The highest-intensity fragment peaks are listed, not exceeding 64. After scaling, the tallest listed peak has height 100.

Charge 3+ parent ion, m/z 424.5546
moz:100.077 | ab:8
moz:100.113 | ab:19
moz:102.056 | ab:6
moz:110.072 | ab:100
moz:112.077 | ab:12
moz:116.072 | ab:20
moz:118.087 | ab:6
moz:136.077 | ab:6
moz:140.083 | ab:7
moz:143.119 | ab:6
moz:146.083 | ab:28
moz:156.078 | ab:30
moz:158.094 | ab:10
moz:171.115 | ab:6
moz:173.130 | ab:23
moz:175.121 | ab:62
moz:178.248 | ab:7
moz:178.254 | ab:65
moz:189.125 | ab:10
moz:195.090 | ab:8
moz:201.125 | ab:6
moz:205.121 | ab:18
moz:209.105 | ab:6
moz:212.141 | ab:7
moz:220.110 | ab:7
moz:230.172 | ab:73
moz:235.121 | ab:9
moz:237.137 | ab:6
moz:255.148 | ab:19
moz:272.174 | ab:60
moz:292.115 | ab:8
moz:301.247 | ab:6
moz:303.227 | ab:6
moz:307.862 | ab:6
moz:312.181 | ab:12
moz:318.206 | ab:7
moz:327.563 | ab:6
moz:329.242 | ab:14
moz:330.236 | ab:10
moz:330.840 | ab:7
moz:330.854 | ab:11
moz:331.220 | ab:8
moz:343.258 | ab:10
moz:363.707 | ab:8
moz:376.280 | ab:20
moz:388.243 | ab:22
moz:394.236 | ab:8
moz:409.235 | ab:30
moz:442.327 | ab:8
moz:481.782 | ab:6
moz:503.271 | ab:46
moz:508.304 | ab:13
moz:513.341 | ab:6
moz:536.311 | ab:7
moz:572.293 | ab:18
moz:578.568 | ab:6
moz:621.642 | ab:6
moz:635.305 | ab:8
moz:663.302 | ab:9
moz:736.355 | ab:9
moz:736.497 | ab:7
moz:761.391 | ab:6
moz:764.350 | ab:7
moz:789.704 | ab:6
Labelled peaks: 110.072 [H immonium], 158.094 [y1-NH3], 173.130 [internal TV-CO], 175.121 [y1], 201.125 [internal TV], 205.121 [y3(2+)], 230.172 [tag ion], 235.121 [internal HP], 237.137 [internal VH], 255.148 [y2-NH3], 272.174 [y2], 303.227 [a1], 331.220 [b1], 388.243 [b2], 409.235 [y3], 503.271 [b3], 508.304 [y4], 635.305 [a4], 663.302 [b4], 736.355 [a5], 764.350 [b5]
Call: [+229.1629]-TGDC[+57.0215]TVHPR, 99%
Elemental formula: C49[13C]4H87N16[15N]O17S
Calculated monoisotopic mass: 1270.6291 Da
From protein: Reductive dehalogenase (Dhaf_0713, B8FVZ1)
Protein positions: 302-310
Protein's organism: Desulfitobacterium hafniense
Precursor neutral mass: 1270.642 Da
Order not fixed by the main ion series: none

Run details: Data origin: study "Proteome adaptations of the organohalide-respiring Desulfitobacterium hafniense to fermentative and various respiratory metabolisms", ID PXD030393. Sampled organism(s): Desulfitobacterium hafniense DCB-2. Experimental condition: strain: DCB-2; material: cells; extract: OFF-Gel peptide fraction; fraction: 10. Protease used: trypsin. Instrument: Orbitrap Fusion Lumos, HCD.